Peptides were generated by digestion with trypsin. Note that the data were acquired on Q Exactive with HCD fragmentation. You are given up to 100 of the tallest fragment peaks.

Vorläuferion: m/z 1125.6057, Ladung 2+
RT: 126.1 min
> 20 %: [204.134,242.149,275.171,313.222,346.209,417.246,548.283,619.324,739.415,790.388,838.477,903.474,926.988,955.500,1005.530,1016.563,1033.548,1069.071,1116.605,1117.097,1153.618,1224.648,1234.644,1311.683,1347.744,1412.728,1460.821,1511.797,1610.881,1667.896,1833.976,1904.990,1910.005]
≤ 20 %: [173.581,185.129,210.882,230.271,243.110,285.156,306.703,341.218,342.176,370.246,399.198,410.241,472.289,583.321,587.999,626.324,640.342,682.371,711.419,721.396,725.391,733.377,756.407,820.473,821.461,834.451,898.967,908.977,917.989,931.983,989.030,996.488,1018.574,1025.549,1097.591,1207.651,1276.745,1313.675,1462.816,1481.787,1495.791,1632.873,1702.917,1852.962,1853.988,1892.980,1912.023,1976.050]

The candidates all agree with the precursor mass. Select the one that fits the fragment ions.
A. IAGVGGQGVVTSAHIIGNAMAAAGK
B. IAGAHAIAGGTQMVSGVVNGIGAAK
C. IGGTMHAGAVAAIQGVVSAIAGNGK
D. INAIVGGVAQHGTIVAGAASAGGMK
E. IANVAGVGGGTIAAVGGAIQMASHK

Result: A, IAGVGGQGVVTSAHIIGNAMAAAGK.

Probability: 99%
Peaks accounted for:
185.13	b2
204.13	y2
242.15	b3
243.11	int GGQ
275.17	y3
285.16	int QGV
313.22	a4
341.22	b4
342.18	int VGGQ
346.21	y4
417.25	y5
548.28	y6
583.32	b7
619.32	y7
640.34	b8
711.42	a9
721.40	b9-H2O
733.38	y8
739.42	b9
756.41	y16++
790.39	y9
820.47	b10-H2O
821.46	b10-NH3
834.45	y18++
838.48	b10
903.47	y10
908.98	b20-NH3++
917.99	y20-H2O++
926.99	y20++
955.50	y21++
1016.56	y11
1033.55	y23++
1069.07	y24++
1097.59	b13
1116.61	parent-H2O++
1117.10	parent-NH3++
1153.62	y12
1224.65	y13
1234.64	b14
1311.68	y14
1347.74	b15
1412.73	y15
1460.82	b16
1511.80	y16
1610.88	y17
1667.90	y18
1702.92	b19
1833.98	b20
1852.96	y20
1892.98	y21-NH3
1904.99	b21
1910.01	y21
1976.05	b22